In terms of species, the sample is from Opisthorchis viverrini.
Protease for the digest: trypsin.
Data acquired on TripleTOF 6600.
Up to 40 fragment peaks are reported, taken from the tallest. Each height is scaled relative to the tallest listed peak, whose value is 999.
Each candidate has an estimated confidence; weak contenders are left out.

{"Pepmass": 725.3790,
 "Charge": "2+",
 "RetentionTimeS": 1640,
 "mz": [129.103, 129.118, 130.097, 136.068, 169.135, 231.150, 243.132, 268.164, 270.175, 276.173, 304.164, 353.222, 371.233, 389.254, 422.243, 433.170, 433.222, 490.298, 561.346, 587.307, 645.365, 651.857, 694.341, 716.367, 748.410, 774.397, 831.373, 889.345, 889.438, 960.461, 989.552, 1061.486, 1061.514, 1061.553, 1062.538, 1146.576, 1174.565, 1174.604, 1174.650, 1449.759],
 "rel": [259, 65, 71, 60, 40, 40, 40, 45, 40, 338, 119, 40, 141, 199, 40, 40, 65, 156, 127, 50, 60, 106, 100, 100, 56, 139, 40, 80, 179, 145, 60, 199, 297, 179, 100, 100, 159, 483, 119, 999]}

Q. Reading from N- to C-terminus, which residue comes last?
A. Arginine [R].

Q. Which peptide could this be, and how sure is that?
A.
  FKITADELVEER: secure

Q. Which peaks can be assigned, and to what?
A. 304.164 y2 | 645.365 y5 | 774.397 y6 | 889.438 y7 | 960.461 y8 | 1061.514 y9 | 1174.604 y10 | 651.857 y11(2+) | 276.173 b2 | 389.254 b3 | 490.298 b4 | 561.346 b5 | 716.367 precursor-H2O(2+)

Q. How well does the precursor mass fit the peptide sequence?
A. Theoretical m/z 725.3828; mass error -5.3 ppm.

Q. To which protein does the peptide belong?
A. Malate dehydrogenase (X801_02438, A0A1S8X4L2), residues 312 to 323 (shared; other genes: 1).

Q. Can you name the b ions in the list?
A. b2, b3, b4 and b5.

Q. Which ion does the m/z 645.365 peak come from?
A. m/z 645.365 represents y5, namely the last 5 residues (LVEER), charge 1+.